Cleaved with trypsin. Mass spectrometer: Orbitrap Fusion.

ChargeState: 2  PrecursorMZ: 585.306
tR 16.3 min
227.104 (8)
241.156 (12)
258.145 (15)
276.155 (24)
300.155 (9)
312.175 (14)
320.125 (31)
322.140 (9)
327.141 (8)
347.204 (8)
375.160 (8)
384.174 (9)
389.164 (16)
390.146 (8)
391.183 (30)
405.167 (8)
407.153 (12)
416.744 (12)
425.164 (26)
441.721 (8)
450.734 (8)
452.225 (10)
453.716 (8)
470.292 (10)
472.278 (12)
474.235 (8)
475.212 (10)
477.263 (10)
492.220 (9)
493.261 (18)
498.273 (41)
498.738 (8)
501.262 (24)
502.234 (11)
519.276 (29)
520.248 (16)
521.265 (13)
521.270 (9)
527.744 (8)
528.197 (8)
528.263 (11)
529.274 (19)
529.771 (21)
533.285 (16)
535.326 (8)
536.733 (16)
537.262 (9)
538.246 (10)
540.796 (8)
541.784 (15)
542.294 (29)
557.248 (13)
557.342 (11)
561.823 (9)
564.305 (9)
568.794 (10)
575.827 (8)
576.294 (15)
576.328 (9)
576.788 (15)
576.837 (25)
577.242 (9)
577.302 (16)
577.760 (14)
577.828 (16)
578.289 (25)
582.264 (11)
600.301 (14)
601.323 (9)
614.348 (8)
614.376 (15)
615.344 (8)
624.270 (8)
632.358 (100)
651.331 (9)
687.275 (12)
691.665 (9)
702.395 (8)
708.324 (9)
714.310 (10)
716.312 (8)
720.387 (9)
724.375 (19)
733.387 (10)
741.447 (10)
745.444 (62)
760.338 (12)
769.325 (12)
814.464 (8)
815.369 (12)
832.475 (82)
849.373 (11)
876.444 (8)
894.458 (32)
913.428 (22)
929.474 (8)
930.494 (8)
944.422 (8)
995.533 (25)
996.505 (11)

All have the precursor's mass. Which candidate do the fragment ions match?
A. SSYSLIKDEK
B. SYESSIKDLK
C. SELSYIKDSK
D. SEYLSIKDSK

A

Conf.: secure
Peaks accounted for: y2-H2O 258.145 | y2 276.155 | b3-H2O 320.125 | y3 391.183 | b4-H2O 407.153 | y7²⁺ 416.744 | b4 425.164 | int(LIKD) 470.292 | y8²⁺ 498.273 | y4-H2O 501.262 | y4 519.276 | b5-H2O 520.248 | b5 538.246 | y9²⁺ 541.784 | prec-H2O²⁺ 576.294 | prec-NH3²⁺ 576.788 | y5-H2O 614.348 | y5-NH3 615.344 | y5 632.358 | b6 651.331 | y6 745.444 | y7-H2O 814.464 | y7 832.475 | b8-H2O 876.444 | b8 894.458 | y8 995.533